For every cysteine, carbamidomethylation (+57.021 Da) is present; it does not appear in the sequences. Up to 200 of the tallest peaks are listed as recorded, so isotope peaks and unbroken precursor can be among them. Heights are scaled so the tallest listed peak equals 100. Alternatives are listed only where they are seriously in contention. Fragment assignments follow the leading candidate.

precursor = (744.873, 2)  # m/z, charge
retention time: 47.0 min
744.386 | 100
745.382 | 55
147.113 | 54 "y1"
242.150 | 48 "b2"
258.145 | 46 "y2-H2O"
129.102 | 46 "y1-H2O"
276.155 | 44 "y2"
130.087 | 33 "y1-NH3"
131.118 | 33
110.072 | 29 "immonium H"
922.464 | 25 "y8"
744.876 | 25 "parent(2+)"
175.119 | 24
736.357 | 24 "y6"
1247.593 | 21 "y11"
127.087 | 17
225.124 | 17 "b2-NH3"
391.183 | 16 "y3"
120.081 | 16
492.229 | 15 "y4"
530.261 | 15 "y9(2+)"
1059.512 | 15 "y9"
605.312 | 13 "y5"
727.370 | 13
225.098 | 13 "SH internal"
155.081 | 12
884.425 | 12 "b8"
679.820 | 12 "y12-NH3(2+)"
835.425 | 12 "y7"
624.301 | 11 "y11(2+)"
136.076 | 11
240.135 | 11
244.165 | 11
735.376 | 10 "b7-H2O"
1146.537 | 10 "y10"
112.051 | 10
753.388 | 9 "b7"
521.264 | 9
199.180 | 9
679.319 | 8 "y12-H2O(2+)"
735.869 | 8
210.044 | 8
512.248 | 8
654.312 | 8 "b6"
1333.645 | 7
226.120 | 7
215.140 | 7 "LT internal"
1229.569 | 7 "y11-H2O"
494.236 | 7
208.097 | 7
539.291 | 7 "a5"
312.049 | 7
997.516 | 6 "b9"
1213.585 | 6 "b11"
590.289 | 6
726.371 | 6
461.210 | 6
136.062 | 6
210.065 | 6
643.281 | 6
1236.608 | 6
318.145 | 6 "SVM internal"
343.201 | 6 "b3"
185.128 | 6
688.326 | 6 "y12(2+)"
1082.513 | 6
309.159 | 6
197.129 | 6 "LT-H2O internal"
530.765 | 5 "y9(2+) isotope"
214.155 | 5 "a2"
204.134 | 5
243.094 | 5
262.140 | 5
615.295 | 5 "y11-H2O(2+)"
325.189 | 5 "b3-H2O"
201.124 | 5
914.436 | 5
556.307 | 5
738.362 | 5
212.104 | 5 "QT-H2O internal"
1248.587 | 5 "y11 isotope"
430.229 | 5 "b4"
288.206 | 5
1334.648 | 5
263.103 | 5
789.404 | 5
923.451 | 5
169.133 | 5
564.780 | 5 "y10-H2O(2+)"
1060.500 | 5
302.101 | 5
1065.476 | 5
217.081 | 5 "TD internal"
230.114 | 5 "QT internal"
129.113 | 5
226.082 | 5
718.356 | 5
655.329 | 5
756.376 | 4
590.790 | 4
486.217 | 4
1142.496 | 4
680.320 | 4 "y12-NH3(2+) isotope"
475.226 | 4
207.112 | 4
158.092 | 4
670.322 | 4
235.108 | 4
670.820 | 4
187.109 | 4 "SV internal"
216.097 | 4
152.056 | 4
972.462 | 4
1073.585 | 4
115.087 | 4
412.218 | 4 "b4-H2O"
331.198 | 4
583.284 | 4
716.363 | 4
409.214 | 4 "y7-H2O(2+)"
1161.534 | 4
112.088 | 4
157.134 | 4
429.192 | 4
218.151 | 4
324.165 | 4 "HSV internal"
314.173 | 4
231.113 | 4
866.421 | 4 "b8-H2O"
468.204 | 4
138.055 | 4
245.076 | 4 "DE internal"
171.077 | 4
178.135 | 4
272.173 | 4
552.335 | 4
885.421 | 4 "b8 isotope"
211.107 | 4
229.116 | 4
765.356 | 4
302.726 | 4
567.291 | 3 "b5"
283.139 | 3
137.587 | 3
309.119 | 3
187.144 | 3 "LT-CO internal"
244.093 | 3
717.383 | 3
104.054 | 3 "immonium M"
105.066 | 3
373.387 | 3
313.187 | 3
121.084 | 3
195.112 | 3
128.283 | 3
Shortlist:
- LQTSHSVMLTDEK - 99%
Molecular formula: C62H105N17O23S; Intensity explained: 51%; Cleavages seen: 12 of 12; Protein: Mannosyl-oligosaccharide glucosidase (mogs-1, Q19426); Position in protein: 234-246; Residues the ladder does not order: none

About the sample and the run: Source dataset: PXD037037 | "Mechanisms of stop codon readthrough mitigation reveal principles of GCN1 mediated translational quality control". Organisms in this study: Caenorhabditis elegans and Homo sapiens. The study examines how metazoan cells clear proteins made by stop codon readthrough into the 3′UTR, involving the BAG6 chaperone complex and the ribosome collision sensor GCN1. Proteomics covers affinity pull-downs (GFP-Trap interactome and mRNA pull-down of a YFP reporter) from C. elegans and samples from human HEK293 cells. Protein cleavage by trypsin. Fragmentation: HCD; instrument: Q Exactive HF.